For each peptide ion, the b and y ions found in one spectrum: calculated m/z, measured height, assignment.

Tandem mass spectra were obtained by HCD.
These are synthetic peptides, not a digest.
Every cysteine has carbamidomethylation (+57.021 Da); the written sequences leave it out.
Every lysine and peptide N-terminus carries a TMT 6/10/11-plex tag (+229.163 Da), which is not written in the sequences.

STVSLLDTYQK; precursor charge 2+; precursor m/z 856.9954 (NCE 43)
317.202;62 (b1)
376.276;58 (y1)
418.250;82 (b2)
504.334;41 (y2)
517.318;57 (b3)
604.350;100 (b4)
667.398;26 (y3)
717.434;46 (b5)
768.445;43 (y4)
830.518;17 (b6)
883.472;18 (y5)
945.545;50 (b7)
996.556;14 (y6)
1046.593;8 (b8)
1109.640;5 (y7)
1196.672;10 (y8)

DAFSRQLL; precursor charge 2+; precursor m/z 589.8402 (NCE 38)
132.102;14 (y1)
245.186;15 (y2)
345.197;57 (b1)
373.245;3 (y3)
403.722;100 (b5++)
416.234;34 (b2)
467.751;40 (b6++)
524.293;34 (b7++)
529.346;7 (y4)
563.303;70 (b3)
616.378;10 (y5)
650.335;36 (b4)
763.446;13 (y6)
806.436;10 (b5)
834.483;80 (y7)

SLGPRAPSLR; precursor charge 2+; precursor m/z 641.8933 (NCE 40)
175.119;100 (y1)
288.203;6 (y2)
317.202;32 (b1)
370.734;13 (b5++)
398.743;4 (y7++)
427.254;5 (y8++)
430.286;17 (b2)
472.288;12 (y4)
483.796;6 (y9++)
487.308;17 (b3)
498.295;6 (b8++)
543.325;12 (y5)
554.837;9 (b9++)
584.361;2 (b4)
740.462;8 (b5)
796.479;3 (y7)
811.499;7 (b6)
853.500;2 (y8)
966.584;2 (y9)
995.584;6 (b8)

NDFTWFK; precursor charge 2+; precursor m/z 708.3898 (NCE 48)
344.213;25 (b1)
376.276;27 (y1)
459.240;100 (b2)
523.344;21 (y2)
606.308;25 (b3)
707.356;16 (b4)
709.423;7 (y3)
810.471;3 (y4)
893.435;2 (b5)
957.540;2 (y5)

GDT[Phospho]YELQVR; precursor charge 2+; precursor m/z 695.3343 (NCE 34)
175.119;100 (y1)
274.187;19 (y2)
287.192;15 (b1)
402.219;73 (b2)
515.330;60 (y4)
583.233;7 (b3)
644.373;12 (y5)
807.436;54 (y6)
875.339;22 (b5)
988.450;14 (y7)

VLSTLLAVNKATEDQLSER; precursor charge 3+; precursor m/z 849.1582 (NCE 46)
175.119;67 (y1)
304.162;8 (y2)
329.239;100 (b1)
391.194;10 (y3)
442.323;46 (b2)
504.278;9 (y4)
529.355;49 (b3)
630.402;66 (b4)
632.336;57 (y5)
743.486;49 (b5)
747.363;11 (y6)
856.570;21 (b6)
876.406;3 (y7)
927.608;14 (b7)
977.453;4 (y8)
1026.676;3 (b8)
1048.491;7 (y9)
1140.719;2 (b9)
1519.791;1 (y11)
1689.897;1 (y13)